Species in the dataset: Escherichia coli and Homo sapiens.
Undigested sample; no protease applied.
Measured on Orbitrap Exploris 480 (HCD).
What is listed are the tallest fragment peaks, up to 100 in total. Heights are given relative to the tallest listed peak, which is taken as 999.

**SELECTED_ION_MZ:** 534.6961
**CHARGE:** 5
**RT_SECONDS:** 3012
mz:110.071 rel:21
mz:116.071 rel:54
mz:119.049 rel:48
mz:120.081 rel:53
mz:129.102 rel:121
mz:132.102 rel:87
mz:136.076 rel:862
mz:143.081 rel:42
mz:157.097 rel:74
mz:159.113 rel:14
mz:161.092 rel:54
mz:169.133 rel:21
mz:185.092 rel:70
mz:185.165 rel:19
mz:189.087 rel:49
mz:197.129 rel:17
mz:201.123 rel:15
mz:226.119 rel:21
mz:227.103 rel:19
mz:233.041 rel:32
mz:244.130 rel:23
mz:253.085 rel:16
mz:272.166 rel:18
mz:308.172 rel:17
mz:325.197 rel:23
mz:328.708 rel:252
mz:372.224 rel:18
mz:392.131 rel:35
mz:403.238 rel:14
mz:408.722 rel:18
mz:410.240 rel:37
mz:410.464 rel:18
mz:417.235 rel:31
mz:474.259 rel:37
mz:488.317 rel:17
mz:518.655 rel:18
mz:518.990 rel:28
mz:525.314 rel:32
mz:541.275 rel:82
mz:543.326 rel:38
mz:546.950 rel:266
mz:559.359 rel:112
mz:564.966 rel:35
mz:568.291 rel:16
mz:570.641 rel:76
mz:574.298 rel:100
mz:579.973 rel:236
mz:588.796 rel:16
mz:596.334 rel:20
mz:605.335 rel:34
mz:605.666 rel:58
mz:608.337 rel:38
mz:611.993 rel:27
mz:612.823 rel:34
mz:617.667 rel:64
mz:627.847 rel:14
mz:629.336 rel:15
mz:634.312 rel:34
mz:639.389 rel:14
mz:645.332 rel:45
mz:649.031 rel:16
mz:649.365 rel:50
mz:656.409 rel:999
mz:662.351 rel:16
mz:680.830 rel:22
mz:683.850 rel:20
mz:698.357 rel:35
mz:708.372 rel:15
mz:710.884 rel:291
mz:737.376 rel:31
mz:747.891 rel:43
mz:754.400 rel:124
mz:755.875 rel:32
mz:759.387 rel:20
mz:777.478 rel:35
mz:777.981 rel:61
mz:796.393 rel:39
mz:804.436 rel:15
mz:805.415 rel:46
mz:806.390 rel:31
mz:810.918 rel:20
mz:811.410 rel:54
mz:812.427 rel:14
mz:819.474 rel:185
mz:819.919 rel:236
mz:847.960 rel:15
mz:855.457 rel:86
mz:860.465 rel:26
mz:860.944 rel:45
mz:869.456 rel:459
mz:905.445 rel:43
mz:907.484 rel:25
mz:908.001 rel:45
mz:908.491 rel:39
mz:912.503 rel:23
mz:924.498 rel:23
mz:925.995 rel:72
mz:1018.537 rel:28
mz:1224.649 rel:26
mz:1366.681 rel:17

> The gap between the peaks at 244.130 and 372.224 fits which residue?
Taking the difference yields 128.094, in agreement with lysine (K), residue mass 128.095.

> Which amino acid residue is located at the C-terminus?
Residue: leucine or isoleucine (L/I).

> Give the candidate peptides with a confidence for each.
KDKPHNIFKRDGSDVIYPARISL
Match probability: 99%
Competing matches: none

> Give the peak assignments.
imm(H) = 110.071, imm(F) = 120.081, y1 = 132.102, imm(Y) = 136.076, b4 3+ = 157.097, y2-H2O = 201.123, b2-H2O = 226.119, b2-NH3 = 227.103, b2 = 244.130, int(PAR) = 325.197, y6 2+ = 328.708, b3 = 372.224, b7-NH3 2+ = 408.722, y7 2+ = 410.240, b7 2+ = 417.235, y4 = 488.317, int(PARIS) = 525.314, b14 3+ = 546.950, y5 = 559.359, b15 3+ = 579.973, y11-H2O 2+ = 608.337, b16 3+ = 617.667, y6-NH3 = 639.389, y6 = 656.409, b14-H2O 2+ = 810.918, b14-NH3 2+ = 811.410, y7 = 819.474, b14 2+ = 819.919, b15-NH3 2+ = 860.944, b15 2+ = 869.456, b16 2+ = 925.995

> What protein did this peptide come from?
DnaJ homolog subfamily B member 1 (DNAJB1, P25685, Homo sapiens), residues 240 to 262.

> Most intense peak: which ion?
Ion: y6. m/z: 656.409. Corresponds to the last 6 residues (PARISL), charge 1+.

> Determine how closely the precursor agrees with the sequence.
The mass error is -0.3 ppm, as the calculated m/z is 534.6963.

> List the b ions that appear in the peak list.
b2, b3, b4, b7, b14, b15 and b16.